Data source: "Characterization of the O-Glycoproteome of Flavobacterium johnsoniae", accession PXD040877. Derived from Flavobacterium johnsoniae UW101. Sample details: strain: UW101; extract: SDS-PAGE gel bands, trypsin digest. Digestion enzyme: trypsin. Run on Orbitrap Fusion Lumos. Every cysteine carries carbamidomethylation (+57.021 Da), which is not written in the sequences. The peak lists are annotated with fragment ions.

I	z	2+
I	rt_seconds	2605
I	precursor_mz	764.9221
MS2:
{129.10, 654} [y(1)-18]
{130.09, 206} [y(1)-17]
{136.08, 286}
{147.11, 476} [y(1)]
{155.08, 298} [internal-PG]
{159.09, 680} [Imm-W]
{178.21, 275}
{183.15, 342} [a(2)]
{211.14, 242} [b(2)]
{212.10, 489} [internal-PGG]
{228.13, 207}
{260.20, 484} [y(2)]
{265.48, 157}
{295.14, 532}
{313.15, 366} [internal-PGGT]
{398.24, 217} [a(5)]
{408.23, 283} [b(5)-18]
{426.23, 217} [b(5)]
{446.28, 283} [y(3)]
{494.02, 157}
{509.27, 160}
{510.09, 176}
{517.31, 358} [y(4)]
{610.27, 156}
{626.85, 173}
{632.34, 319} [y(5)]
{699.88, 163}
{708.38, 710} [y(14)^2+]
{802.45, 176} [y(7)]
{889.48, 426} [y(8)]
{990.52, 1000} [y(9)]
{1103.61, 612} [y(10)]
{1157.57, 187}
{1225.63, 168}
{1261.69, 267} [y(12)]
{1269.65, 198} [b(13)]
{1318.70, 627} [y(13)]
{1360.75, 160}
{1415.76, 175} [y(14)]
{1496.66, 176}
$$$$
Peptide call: IPGGTLTSGIDAWLK
Reliability: 99%
Modifications: none | Error: -0.0 ppm | Order not fixed by the main ion series: G4-T5, G9-I10